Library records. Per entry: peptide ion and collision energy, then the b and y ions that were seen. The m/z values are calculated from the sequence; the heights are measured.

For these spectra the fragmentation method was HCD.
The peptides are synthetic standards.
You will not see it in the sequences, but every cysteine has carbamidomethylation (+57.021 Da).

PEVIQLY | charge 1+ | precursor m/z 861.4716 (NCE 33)
182.081	3.0% [y1]
227.103	6.0% [b2]
295.165	33.0% [y2]
326.171	100.0% [b3]
439.255	44.0% [b4]
567.314	39.0% [b5]
635.376	5.0% [y5]
680.398	35.0% [b6]

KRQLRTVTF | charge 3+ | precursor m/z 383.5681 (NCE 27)
166.086	76.0% [y1]
267.134	12.0% [y2]
341.727	4.0% [b5(2+)]
392.251	13.0% [b6(2+)]
441.785	56.0% [b7(2+)]
492.309	100.0% [b8(2+)]
510.801	1.0% [y8(2+)]

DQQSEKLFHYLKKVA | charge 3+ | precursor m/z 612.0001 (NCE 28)
189.123	32.6% [y2]
244.093	100.0% [b2]
317.218	27.2% [y3]
361.234	8.7% [y6(2+)]
372.151	20.6% [b3]
429.763	31.5% [y7(2+)]
445.313	14.1% [y4]
459.183	7.6% [b4]
503.298	9.8% [y8(2+)]
557.270	34.8% [b9(2+)]
558.397	20.6% [y5]
559.840	14.1% [y9(2+)]
588.226	3.3% [b5]
623.887	19.6% [y10(2+)]
638.801	12.0% [b10(2+)]
688.408	18.5% [y11(2+)]
695.344	6.5% [b11(2+)]
716.321	3.3% [b6]
721.461	27.2% [y6]
731.924	77.2% [y12(2+)]
759.391	8.7% [b12(2+)]
795.954	63.1% [y13(2+)]
823.438	17.4% [b13(2+)]
829.405	10.9% [b7]
858.520	8.7% [y7]
872.973	2.2% [b14(2+)]
976.473	13.0% [b8]
1005.588	4.3% [y8]
1113.532	3.3% [b9]
1118.672	2.2% [y9]
1389.680	1.1% [b11]

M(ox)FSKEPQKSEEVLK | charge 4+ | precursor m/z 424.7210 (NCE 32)
147.113	100.0% [y1]
180.136	2.0% [y3(2+)]
260.197	71.0% [y2]
295.111	10.0% [b2]
353.201	36.0% [y9(3+)]
359.265	32.0% [y3]
382.143	5.0% [b3]
416.742	10.0% [y7(2+)]
438.914	6.0% [y11(3+)]
467.924	19.0% [y12(3+)]
480.772	5.0% [y8(2+)]
488.308	26.0% [y4]
510.238	2.0% [b4]
516.947	4.0% [y13(3+)]
529.298	81.0% [y9(2+)]
540.263	8.0% [b9(2+)]
593.819	6.0% [y10(2+)]
604.784	2.0% [b10(2+)]
617.350	11.0% [y5]
639.281	3.0% [b5]
657.867	4.0% [y11(2+)]
669.306	6.0% [b11(2+)]
701.383	10.0% [y12(2+)]
704.383	42.0% [y6]
832.477	27.0% [y7]
864.392	2.0% [b7]
960.536	4.0% [y8]
1057.589	7.0% [y9]

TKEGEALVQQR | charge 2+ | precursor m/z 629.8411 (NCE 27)
175.119	4.2% [y1]
230.150	50.0% [b2]
303.178	4.2% [y2]
359.193	25.0% [b3]
431.236	16.7% [y3]
530.305	20.8% [y4]
545.257	12.5% [b5]
579.317	20.8% [y10(2+)]
616.294	8.3% [b6]
643.389	20.8% [y5]
714.426	29.2% [y6]
729.378	8.3% [b7]
828.446	8.3% [b8]
843.468	8.3% [y7]
900.490	50.0% [y8]
1029.532	100.0% [y9]

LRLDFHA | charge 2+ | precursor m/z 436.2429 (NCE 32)
227.114	17.0% [y2]
270.192	4.0% [b2]
374.182	7.0% [y3]
391.719	8.0% [b6(2+)]
498.303	100.0% [b4]
602.293	3.0% [y5]
645.372	60.0% [b5]

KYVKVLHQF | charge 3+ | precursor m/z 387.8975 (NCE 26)
166.086	91.0% [y1]
260.168	4.5% [b4(2+)]
292.166	9.0% [b2]
294.145	38.8% [y2]
309.702	11.9% [b5(2+)]
322.182	23.9% [y5(2+)]
366.244	3.0% [b6(2+)]
386.229	28.4% [y6(2+)]
391.234	40.3% [b3]
431.204	41.8% [y3]
434.774	91.0% [b7(2+)]
435.763	35.8% [y7(2+)]
498.803	34.3% [b8(2+)]
517.295	100.0% [y8(2+)]
519.329	22.4% [b4]
544.288	53.8% [y4]
618.397	3.0% [b5]
643.356	28.4% [y5]
731.481	1.5% [b6]
771.451	20.9% [y6]
870.520	3.0% [y7]

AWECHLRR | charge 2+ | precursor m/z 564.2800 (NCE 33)
175.119	100.0% [y1]
258.124	48.0% [b2]
371.200	67.0% [y5(2+)]
435.722	16.0% [y6(2+)]
444.304	6.0% [y3]
477.224	5.0% [b7(2+)]
528.761	19.0% [y7(2+)]
684.256	10.0% [b5]
741.394	7.0% [y5]
797.340	6.0% [b6]
870.436	6.0% [y6]
953.441	37.0% [b7]